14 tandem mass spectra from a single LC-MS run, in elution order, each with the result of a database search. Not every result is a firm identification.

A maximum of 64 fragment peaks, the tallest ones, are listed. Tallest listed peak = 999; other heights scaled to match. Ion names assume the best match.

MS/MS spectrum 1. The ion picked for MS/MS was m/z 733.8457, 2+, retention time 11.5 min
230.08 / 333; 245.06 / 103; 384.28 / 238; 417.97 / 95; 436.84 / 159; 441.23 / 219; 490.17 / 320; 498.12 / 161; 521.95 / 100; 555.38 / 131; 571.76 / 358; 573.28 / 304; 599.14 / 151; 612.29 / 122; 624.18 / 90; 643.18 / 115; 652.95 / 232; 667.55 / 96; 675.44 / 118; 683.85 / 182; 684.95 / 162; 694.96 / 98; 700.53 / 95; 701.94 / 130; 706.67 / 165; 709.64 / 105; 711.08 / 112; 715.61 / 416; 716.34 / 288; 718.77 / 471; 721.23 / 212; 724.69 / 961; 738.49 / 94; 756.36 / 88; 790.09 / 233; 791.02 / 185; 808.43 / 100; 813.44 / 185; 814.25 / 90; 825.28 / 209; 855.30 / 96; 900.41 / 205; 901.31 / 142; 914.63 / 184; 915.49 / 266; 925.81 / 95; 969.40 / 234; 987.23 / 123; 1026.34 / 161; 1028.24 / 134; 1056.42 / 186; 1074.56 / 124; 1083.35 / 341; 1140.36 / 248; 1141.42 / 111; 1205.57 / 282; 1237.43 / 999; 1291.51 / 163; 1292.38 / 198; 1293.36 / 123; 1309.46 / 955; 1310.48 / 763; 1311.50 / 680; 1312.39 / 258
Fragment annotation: 855.30 = y9, 969.40 = y11, 1026.34 = y12, 1083.35 = y13, 1140.36 = y14, 384.28 = b2, 441.23 = b3, 498.12 = b4, 555.38 = b5, 612.29 = b6, 756.36 = b8, 813.44 = b9, 900.41 = b10, 1074.56 = b12, 1205.57 = b13, 245.06 = y2-17, 1056.42 = b12-18, 724.69 = precursor-18(2+), 814.25 = b9 iso1, 901.31 = b10 iso1, 1141.42 = y14 iso1
Ranking: {"(+229.16)-PGGGGGGSGSSSMSR": "99%"}

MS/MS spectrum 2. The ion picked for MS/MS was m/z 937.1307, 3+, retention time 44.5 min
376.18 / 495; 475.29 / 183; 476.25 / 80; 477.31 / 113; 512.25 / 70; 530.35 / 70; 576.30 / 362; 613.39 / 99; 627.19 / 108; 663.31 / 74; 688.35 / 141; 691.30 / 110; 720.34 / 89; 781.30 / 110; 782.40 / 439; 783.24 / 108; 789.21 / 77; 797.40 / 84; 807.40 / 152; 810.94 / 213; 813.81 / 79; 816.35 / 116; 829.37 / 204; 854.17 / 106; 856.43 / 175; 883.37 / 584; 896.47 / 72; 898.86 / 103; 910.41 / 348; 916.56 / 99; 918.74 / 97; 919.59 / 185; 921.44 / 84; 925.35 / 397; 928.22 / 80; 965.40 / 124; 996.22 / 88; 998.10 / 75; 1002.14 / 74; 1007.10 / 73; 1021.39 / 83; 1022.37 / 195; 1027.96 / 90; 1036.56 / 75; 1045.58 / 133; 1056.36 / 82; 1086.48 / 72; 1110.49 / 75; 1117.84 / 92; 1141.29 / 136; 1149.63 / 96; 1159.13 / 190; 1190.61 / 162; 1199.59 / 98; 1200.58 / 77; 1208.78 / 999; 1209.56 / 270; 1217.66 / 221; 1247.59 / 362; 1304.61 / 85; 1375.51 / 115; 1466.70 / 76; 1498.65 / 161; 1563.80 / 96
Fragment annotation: 376.18 = y1, 475.29 = y2, 576.30 = y3, 663.31 = y4, 720.34 = y5, 807.40 = y6, 1036.56 = y8, 1149.63 = y22(2+), 512.25 = b3, 613.39 = b4, 781.30 = b6, 925.35 = b8, 1002.14 = b19(2+), 1045.58 = b20(2+), 1117.84 = b22(2+), 1217.66 = b24(2+), 1159.13 = b23-18(2+), 1208.78 = b24-18(2+), 476.25 = y2 iso1
Ranking: {"(+229.16)-APNTPASGAN(+0.98)GDGSMSQTQSGSTVK(+229.16)": "55%", "(+229.16)-APNTPASGANGDGSMSQ(+0.98)TQSGSTVK(+229.16)": "35%"}
These differ only in where the modification sits.

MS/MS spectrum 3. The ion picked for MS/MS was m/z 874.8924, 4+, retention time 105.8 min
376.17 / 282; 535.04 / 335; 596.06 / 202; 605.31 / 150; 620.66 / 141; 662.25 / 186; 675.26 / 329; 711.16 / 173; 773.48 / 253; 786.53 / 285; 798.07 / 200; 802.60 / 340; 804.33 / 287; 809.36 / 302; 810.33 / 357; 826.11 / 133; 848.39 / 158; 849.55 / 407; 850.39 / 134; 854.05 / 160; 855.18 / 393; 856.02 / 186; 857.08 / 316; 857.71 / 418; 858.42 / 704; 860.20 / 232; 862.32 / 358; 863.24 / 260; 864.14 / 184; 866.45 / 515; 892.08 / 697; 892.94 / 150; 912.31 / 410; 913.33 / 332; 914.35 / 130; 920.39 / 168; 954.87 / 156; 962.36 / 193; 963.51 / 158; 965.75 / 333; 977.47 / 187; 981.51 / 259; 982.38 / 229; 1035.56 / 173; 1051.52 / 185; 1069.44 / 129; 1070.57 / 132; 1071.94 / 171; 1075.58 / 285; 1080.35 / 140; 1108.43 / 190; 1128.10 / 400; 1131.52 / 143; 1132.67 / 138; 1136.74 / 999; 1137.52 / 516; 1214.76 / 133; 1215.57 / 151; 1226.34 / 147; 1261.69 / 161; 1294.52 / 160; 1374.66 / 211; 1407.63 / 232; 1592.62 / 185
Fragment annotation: 376.17 = y4, 711.16 = y7, 855.18 = y9, 912.31 = y10, 1215.57 = y12, 786.53 = y16(2+), 892.08 = y19(2+), 965.75 = y20(2+), 1108.43 = y24(2+), 1136.74 = y25(2+), 810.33 = y26(3+), 605.31 = b4, 662.25 = b5, 809.36 = b6, 866.45 = b7, 981.51 = b8, 857.71 = b16(2+), 862.32 = b25(3+), 848.39 = b7-18, 1070.57 = y23-18(2+) or y34(3+), 1214.76 = y26(2+) or b24(2+), 856.02 = y9 iso1
Ranking: {"(+229.16)-GGNFGFGDSRGGGGNFGPGPGSN(+0.98)FRGGSDGYGSGR via the M+1 peak": "85%"}

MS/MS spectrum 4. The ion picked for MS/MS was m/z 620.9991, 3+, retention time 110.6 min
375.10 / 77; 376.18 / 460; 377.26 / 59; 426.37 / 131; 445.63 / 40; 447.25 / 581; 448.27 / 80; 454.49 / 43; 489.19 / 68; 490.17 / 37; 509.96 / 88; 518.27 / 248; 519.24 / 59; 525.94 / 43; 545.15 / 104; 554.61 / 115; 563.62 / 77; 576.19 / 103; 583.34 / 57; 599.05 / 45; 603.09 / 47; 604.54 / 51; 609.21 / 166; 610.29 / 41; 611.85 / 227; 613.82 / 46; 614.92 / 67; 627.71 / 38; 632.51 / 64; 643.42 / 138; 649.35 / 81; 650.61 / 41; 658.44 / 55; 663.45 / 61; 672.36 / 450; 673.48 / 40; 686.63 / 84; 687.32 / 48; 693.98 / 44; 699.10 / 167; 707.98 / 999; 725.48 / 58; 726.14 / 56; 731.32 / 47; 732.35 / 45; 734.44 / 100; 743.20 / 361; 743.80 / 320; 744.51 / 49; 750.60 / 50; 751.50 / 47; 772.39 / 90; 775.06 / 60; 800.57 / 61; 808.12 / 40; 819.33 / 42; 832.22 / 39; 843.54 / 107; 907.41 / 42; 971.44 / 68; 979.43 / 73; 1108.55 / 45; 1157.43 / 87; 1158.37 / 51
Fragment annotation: 376.18 = y1, 447.25 = y2, 518.27 = y3, 819.33 = y5, 445.63 = y6(2+), 509.96 = y7(2+), 545.15 = y8(2+), 643.42 = y10(2+), 686.63 = y11(2+), 375.10 = b3, 489.19 = b4, 576.19 = b5, 772.39 = b7, 971.44 = b9, 1157.43 = b11, 672.36 = b12(2+), 707.98 = b13(2+), 743.20 = b14(2+), 734.44 = b14-18(2+), 377.26 = y1 iso1, 448.27 = y2 iso1, 519.24 = y3 iso1, 1158.37 = b11 iso1
Ranking: {"NFINSPVAQADWAAK(+229.16)": "99%"}

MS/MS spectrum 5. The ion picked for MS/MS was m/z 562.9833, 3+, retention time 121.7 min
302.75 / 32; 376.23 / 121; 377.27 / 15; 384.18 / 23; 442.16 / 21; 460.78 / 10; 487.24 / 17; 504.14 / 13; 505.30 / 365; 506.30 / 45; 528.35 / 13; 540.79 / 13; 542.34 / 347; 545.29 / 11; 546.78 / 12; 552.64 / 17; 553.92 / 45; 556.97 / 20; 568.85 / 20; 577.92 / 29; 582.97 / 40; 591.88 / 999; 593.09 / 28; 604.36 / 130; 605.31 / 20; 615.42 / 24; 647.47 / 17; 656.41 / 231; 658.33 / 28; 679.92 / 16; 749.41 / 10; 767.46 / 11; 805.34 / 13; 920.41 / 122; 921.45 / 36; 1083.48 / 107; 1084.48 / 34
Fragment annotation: 376.23 = y1, 505.30 = y2, 604.36 = y3, 302.75 = y3(2+), 384.18 = y4(2+), 658.33 = b4, 920.41 = b6, 1083.48 = b7, 542.34 = b7(2+), 591.88 = b8(2+), 656.41 = b9(2+), 582.97 = b8-18(2+), 377.27 = y1 iso1, 605.31 = y3 iso1, 921.45 = b6 iso1, 1084.48 = b7 iso1
Ranking: {"(+229.16)-IVSEFDYVEK(+229.16)": "99%"}

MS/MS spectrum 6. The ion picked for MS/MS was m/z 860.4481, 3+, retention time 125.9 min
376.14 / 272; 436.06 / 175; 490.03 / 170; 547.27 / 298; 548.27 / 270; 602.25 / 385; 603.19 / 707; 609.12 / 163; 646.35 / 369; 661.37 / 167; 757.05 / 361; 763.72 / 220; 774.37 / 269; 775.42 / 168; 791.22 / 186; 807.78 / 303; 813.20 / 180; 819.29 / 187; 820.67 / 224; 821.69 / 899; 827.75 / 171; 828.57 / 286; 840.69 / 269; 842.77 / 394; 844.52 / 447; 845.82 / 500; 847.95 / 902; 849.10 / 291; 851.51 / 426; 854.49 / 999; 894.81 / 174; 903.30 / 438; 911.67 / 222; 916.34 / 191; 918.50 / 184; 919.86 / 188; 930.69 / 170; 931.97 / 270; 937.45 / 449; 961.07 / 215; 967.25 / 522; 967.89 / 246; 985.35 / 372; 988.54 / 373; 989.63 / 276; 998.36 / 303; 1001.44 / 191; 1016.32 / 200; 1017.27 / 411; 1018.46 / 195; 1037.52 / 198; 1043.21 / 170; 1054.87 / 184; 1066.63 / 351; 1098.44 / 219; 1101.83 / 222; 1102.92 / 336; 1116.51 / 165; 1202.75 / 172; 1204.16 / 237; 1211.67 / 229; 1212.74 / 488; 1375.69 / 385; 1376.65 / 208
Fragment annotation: 376.14 = y1, 547.27 = y3, 646.35 = y4, 774.37 = y5, 937.45 = y6, 1066.63 = y7, 602.25 = y8(2+), 988.54 = y16(2+), 490.03 = b2, 603.19 = b3, 918.50 = b6, 1116.51 = b8, 1375.69 = b11, 757.05 = b12(2+), 821.69 = b13(2+), 903.30 = b14(2+), 967.25 = b15(2+), 1016.32 = b16(2+), 775.42 = y5 iso1, 1376.65 = b11 iso1
Ranking: {"(+229.16)-EMIPFAVVGSDHEYQVNGK(+229.16) via the M+1 peak": "90%"}

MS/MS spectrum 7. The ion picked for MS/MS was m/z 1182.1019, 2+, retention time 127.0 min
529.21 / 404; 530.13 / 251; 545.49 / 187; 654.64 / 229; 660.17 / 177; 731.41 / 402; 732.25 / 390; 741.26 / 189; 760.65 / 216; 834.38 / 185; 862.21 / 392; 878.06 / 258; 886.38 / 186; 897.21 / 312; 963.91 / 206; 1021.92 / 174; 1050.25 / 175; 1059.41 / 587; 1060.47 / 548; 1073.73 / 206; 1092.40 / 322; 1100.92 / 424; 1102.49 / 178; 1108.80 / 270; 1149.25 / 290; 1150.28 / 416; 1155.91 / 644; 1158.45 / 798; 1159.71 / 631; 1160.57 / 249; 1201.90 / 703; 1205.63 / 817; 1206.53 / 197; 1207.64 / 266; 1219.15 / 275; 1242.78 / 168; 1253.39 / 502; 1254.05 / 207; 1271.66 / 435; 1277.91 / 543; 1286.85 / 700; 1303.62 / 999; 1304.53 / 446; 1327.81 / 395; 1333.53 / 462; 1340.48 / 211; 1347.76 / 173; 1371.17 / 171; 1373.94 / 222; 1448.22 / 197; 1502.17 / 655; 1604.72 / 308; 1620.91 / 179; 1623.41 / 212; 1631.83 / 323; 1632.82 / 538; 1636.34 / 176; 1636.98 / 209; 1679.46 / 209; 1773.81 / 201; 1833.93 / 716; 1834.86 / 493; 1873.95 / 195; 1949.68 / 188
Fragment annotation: 1059.41 = y6, 1158.45 = y7, 1271.66 = y8, 1632.82 = y11, 1834.86 = y13, 1949.68 = y14, 529.21 = b3, 731.41 = b5, 862.21 = b6, 1092.40 = b8, 1205.63 = b9, 1873.95 = b14, 834.38 = a6, 1206.53 = b9 iso1
Ranking: {"(+229.16)-ALDSDMQ(+0.98)TLVYENYNK(+229.16)": "75%", "(+229.16)-ALDSDMQTLVYENYNK(+229.16) via the M+1 peak": "5%", "(+229.16)-ALDSDMQTLVYEN(+0.98)YNK(+229.16)": "5%"}

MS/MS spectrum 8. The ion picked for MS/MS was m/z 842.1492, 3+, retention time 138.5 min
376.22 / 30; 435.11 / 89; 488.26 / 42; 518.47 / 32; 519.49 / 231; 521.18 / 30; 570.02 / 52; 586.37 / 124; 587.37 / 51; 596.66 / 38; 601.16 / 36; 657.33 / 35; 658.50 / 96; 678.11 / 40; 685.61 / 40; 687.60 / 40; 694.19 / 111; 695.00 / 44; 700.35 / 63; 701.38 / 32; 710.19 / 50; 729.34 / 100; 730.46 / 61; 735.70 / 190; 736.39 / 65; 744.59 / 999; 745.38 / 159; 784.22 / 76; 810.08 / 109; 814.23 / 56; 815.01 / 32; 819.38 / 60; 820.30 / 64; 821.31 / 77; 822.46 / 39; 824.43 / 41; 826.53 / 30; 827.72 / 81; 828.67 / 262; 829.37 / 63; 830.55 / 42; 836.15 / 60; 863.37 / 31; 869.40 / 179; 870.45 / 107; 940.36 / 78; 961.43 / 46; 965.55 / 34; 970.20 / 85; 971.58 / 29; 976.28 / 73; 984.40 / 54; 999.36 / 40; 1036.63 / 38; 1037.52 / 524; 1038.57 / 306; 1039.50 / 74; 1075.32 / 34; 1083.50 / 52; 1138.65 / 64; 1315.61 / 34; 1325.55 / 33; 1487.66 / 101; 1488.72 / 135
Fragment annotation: 376.22 = y1, 586.37 = y3, 657.33 = y4, 869.40 = y6, 435.11 = y6(2+), 1037.52 = y8, 519.49 = y8(2+), 1138.65 = y9, 1315.61 = b9, 658.50 = b9(2+), 694.19 = b10(2+), 1487.66 = b11, 744.59 = b11(2+), 828.67 = b13(2+), 819.38 = b13-18(2+), 735.70 = b11-18(2+) or b11-17(2+), 970.20 = y16(2+) or b16(2+), 587.37 = y3 iso1, 870.45 = y6 iso1, 1038.57 = y8 iso1
Ranking: {"DLK(+229.16)PENLLYATPAPDAPLK(+229.16)": "99%"}

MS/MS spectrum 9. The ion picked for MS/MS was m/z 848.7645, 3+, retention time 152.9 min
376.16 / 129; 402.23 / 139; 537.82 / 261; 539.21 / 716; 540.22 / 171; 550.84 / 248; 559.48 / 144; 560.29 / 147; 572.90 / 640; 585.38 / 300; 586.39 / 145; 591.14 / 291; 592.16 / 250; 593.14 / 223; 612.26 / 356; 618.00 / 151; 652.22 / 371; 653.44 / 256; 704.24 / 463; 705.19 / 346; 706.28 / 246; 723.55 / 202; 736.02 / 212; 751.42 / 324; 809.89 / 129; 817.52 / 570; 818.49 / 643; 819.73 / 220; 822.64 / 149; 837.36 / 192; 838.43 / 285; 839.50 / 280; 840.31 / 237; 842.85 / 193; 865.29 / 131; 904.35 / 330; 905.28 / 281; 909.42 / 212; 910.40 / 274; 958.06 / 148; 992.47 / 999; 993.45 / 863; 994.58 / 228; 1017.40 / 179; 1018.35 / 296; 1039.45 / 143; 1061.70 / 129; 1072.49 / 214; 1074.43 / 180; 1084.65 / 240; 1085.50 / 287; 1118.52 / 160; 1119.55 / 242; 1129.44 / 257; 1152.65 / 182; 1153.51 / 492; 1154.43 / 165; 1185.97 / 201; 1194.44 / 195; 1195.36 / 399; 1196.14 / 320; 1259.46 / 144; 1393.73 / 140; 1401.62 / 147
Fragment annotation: 402.23 = y3, 539.21 = y4, 652.22 = y5, 751.42 = y6, 376.16 = y6(2+), 838.43 = y7, 909.42 = y8, 1152.65 = y10, 704.24 = b4, 904.35 = b6, 1017.40 = b7, 1118.52 = b8, 817.52 = b12(2+), 1119.55 = b18-18(2+), 540.22 = y4 iso1
Ranking: {"(+229.16)-VEDMAELTC(+57.02)LNEASVLHNLR via the M+1 peak": "70%", "(+229.16)-VEDMAELTC(+57.02)LN(+0.98)EASVLHNLR": "10%"}
The extra dalton could be deamidation or an isotope peak.

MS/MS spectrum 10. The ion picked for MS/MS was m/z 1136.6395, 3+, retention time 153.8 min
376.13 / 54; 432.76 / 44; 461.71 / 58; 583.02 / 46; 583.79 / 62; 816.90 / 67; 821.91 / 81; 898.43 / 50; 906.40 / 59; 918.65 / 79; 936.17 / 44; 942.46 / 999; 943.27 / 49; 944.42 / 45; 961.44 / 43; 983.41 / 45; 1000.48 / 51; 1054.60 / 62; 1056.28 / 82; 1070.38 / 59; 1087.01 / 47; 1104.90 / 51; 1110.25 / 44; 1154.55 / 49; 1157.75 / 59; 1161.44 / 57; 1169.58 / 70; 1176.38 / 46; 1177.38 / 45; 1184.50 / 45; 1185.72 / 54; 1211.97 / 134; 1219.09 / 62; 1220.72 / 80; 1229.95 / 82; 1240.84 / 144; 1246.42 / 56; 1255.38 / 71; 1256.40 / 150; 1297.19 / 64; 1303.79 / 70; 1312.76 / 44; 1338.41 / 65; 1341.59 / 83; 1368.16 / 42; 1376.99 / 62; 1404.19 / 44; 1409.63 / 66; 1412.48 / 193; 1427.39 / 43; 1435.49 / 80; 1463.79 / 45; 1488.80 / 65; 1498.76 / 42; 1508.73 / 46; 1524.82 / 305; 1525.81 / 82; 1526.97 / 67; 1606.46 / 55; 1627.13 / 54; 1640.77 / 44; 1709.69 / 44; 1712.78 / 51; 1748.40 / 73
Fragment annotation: 376.13 = y1, 1303.79 = y9, 942.46 = y14(2+), 1056.28 = y16(2+), 1169.58 = y19(2+), 1409.63 = b12, 1524.82 = b13, 1211.97 = y20-17(2+), 1341.59 = b23-17(2+), 1525.81 = b13 iso1
Ranking: {"(+229.16)-LLEAQIATGGIIDPEESHRLPVEVAYK(+229.16) via the M+1 peak": "30%"}

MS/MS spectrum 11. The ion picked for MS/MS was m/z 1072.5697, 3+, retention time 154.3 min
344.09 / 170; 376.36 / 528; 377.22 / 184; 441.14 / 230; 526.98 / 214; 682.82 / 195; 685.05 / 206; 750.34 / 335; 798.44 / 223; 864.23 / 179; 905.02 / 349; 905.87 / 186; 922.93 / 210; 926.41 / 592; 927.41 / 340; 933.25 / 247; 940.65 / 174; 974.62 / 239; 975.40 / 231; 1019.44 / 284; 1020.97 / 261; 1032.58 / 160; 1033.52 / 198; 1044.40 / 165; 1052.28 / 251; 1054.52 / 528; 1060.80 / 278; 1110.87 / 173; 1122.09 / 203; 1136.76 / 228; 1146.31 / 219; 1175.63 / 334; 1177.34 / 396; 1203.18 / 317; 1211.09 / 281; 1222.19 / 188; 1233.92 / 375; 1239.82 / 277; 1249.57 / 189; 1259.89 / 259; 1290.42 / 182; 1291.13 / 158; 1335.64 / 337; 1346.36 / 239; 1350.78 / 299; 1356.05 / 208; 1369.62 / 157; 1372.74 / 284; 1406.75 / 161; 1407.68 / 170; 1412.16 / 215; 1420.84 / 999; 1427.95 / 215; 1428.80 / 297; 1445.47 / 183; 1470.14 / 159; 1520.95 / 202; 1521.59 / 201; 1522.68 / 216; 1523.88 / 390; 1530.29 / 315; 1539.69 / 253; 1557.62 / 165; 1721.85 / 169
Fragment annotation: 376.36 = y1, 750.34 = y4, 1033.52 = y7, 1249.57 = y9, 1407.68 = y11, 1522.68 = y12, 1203.18 = y21(2+), 1259.89 = y22(2+), 1372.74 = y24(2+), 926.41 = b6, 905.02 = b15(2+), 940.65 = b16(2+), 1177.34 = b21(2+), 1233.92 = b22(2+), 1290.42 = b23(2+), 1420.84 = b25(2+), 1136.76 = y20-18(2+), 1350.78 = b11-18, 377.22 = y1 iso1, 927.41 = b6 iso1
Ranking: {"(+229.16)-IEPELDGSAQVTSHDASTN(+0.98)GLINFIK(+229.16)": "85%", "(+229.16)-IEPELDGSAQ(+0.98)VTSHDASTNGLINFIK(+229.16)": "10%"}
These differ only in where the modification sits.

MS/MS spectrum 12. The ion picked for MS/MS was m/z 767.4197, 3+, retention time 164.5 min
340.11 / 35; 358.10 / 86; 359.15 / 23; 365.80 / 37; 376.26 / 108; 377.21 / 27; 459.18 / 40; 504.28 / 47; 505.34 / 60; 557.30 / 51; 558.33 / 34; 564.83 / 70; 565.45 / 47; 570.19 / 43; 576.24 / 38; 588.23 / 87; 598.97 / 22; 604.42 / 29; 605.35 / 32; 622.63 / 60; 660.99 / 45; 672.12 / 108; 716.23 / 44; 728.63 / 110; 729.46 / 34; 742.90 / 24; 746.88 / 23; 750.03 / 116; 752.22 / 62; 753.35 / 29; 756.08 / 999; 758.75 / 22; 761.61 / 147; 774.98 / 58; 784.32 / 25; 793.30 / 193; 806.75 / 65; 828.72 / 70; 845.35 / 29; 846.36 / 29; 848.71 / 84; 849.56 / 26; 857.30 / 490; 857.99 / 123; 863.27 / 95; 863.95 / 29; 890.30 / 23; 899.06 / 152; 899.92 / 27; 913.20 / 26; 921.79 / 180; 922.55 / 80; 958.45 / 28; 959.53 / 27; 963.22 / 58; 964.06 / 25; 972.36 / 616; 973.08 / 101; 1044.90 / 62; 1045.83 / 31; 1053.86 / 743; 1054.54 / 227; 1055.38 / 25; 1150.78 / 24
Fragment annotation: 376.26 = y1, 793.30 = y12(2+), 857.30 = y14(2+), 921.79 = y15(2+), 972.36 = y16(2+), 1053.86 = y17(2+), 358.10 = b3, 459.18 = b4, 588.23 = b5, 716.23 = b7, 845.35 = b8, 958.45 = b9, 340.11 = b3-18, 570.19 = b5-18, 672.12 = y10(2+) or b13(2+), 728.63 = y11(2+) or b14(2+), 761.61 = precursor-18(3+), 359.15 = b3 iso1, 377.21 = y1 iso1
Ranking: {"GHYTEGAELVDAVLDVVRK(+229.16)": "99%"}

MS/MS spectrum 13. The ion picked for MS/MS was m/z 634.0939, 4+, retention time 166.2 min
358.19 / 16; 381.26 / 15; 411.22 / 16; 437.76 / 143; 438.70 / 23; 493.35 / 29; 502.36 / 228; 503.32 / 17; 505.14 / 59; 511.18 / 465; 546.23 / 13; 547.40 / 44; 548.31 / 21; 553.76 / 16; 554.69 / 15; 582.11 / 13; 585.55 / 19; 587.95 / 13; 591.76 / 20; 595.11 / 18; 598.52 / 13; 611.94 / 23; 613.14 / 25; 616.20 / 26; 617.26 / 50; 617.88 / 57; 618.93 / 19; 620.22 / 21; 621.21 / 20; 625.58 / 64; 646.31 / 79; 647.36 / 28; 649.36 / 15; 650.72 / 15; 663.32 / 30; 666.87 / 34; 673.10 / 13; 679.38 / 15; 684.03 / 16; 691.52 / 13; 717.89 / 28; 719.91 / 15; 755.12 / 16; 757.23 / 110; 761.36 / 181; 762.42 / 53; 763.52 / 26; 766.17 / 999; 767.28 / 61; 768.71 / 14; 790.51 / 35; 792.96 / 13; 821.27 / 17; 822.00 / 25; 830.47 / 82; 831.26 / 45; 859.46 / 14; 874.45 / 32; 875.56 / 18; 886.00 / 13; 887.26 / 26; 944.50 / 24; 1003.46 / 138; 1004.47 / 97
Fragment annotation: 617.26 = y10(2+), 666.87 = y11(2+), 766.17 = y13(2+), 511.18 = y13(3+), 830.47 = y14(2+), 944.50 = y16(2+), 547.40 = b3, 646.31 = b4, 761.36 = b5, 874.45 = b6, 437.76 = b6(2+), 1003.46 = b7, 502.36 = b7(2+), 757.23 = y13-17(2+) or y13-18(2+), 548.31 = b3 iso1, 647.36 = b4 iso1, 762.42 = b5 iso1, 875.56 = b6 iso1, 1004.47 = b7 iso1
Ranking: {"(+229.16)-AVFVDLEPTVIDEIRN(+0.98)GPYR": "90%"}

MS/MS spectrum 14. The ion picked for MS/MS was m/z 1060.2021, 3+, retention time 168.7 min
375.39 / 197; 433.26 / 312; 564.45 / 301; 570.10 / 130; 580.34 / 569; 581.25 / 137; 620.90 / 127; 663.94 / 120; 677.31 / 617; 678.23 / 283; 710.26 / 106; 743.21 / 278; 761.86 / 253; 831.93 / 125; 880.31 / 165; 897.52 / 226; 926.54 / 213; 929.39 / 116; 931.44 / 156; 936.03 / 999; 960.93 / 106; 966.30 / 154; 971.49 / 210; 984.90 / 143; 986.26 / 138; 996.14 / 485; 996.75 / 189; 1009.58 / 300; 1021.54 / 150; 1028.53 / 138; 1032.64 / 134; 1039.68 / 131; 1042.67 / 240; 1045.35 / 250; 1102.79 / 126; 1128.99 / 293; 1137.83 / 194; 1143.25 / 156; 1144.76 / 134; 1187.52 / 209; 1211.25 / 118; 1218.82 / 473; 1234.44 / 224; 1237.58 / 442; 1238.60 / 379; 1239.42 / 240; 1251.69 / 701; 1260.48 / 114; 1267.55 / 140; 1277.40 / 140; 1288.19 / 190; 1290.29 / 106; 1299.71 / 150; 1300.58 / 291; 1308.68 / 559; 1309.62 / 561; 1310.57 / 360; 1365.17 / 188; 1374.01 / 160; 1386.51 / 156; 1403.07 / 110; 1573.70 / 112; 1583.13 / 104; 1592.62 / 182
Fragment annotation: 433.26 = y2, 580.34 = y3, 929.39 = y5, 1187.52 = y7, 936.03 = y14(2+), 971.49 = y15(2+), 1102.79 = y17(2+), 1251.69 = y20(2+), 564.45 = b3, 677.31 = b4, 1237.58 = b9, 1308.68 = b10, 960.93 = b16(2+), 996.75 = b17(2+), 1218.82 = b20(2+), 1300.58 = b21(2+), 581.25 = y3 iso1, 678.23 = b4 iso1, 1238.60 = b9 iso1, 1309.62 = b10 iso1
Ranking: {"(+229.16)-NGYIPSNYVAPADSIQ(+0.98)AEEWYFGK(+229.16)": "60%", "(+229.16)-NGYIPSNYVAPADSIQAEEWYFGK(+229.16) via the M+1 peak": "5%"}
The extra dalton could be deamidation or an isotope peak.

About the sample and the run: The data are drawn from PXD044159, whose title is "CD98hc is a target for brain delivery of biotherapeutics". Sample organism: Homo sapiens. Digestion was done with trypsin. MS/MS on Orbitrap Fusion, fragmentation by CID. Fragment m/z values are accurate only to about 0.5.